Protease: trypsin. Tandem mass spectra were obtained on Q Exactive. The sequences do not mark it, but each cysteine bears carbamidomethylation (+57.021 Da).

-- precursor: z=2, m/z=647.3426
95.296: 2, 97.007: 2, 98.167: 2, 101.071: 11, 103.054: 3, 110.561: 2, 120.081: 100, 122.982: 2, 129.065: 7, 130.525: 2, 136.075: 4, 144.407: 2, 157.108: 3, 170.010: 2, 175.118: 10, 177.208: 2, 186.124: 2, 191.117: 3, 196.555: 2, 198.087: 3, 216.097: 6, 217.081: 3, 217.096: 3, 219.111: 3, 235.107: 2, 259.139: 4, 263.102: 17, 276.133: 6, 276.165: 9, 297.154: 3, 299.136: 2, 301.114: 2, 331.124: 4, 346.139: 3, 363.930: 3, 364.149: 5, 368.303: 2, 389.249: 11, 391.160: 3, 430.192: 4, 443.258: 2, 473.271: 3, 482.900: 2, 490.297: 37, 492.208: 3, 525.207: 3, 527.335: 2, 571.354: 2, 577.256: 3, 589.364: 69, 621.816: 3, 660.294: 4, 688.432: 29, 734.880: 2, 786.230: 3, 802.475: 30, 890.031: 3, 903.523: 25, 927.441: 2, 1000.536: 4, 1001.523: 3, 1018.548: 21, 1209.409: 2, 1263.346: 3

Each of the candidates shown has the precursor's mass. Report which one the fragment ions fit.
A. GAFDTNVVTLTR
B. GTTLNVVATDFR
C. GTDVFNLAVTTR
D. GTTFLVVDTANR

Candidate A. b and y ions matched: 13 for A, 1 for B, 2 for C and 1 for D.

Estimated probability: 99%
Peak labels: 101.071 is a2, 120.081 is Imm-F, 129.065 is b2, 157.108 is y1-H2O, 175.118 is y1, 191.117 is internal AF-CO, 198.087 is internal TN-H2O, 216.097 is internal TN, 217.081 is internal DT, 219.111 is internal AF, 235.107 is internal FD-CO, 259.139 is y2-NH3, 263.102 is internal FD, 276.133 is b3, 276.165 is y2, 331.124 is internal DTN, 346.139 is internal FDT-H2O, 364.149 is internal FDT, 389.249 is y3, 391.160 is b4, 430.192 is internal DTNV, 443.258 is y8-H2O(2+), 473.271 is y4-NH3, 490.297 is y4, 492.208 is b5, 571.354 is y5-H2O, 589.364 is y5, 688.432 is y6, 802.475 is y7, 903.523 is y8, 1000.536 is y9-H2O, 1001.523 is y9-NH3, 1018.548 is y9